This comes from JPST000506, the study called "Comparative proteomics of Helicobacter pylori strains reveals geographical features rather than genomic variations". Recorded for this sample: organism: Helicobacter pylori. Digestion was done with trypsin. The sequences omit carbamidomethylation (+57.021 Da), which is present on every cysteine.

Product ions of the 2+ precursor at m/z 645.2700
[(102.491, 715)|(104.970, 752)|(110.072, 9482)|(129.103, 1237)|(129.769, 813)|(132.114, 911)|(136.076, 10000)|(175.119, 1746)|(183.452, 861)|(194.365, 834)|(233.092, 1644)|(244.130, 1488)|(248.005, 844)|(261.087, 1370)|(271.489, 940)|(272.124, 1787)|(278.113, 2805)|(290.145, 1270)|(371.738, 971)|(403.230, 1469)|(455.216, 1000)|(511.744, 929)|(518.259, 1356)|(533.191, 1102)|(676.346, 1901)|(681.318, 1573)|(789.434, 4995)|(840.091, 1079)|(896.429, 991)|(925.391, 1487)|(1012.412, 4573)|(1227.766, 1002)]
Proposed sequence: YNSDEYDIDR 99%
Calculated mass: 1288.5208 Da; Intensity explained: 43%; Residues the ladder does not order: Y1-N2, D4-E5
Ion assignments:
136.076 → imm Y
175.119 → y1
261.087 → b2-NH3
278.113 → b2
290.145 → y2
403.230 → y3
518.259 → y4
681.318 → y5
925.391 → y7
1012.412 → y8